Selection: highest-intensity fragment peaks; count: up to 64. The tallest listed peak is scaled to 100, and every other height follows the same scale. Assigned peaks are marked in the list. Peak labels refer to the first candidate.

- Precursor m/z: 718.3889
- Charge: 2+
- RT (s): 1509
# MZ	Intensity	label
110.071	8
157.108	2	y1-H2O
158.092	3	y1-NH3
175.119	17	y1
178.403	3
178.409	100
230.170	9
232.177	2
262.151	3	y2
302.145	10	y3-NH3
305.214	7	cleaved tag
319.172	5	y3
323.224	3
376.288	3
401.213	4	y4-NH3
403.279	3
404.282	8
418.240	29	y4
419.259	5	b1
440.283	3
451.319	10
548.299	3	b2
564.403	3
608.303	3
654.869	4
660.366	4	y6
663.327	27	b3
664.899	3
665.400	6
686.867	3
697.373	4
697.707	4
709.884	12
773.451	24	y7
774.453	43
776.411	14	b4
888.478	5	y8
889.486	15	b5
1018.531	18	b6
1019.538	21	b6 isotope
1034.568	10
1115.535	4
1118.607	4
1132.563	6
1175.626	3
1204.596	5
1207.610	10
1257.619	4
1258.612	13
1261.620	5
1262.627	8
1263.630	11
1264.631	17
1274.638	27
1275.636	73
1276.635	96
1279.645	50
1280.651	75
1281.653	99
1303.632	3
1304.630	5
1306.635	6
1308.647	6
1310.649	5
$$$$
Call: (+304.21)-NEDLLEVGSR (confident)
Modifications: a TMTpro tag on the N-terminus
Precursor error: -0.5 ppm
Intensity explained: 22%
Bond coverage: 9 of 9
Source protein: 28S rRNA (cytosine-C(5))-methyltransferase (NSUN5, Q96P11)
Protein positions: 118-127
Taxon: Homo sapiens
Observed mass: 1434.763 Da
Residues whose order the peaks leave open: none

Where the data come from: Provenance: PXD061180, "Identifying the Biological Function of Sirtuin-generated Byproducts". Sample origin: Homo sapiens. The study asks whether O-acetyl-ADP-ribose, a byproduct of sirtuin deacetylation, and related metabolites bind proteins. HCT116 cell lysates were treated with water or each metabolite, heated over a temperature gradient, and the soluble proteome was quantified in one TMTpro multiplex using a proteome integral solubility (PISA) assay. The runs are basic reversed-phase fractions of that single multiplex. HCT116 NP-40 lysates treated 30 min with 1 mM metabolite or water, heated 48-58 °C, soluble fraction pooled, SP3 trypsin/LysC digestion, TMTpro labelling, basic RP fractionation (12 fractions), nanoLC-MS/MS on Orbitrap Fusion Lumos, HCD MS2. Sample conditions: strain: HCT116; material: cell lysate; extract: soluble fraction after 48-58 °C heat gradient; multiplexed treatments: water control, O-acetyl-ADP-ribose, ADP-ribose, nicotinamide, NAD, AMP (1 mM each). Digestion: trypsin. Spectra were recorded on Orbitrap Fusion Lumos using HCD fragmentation.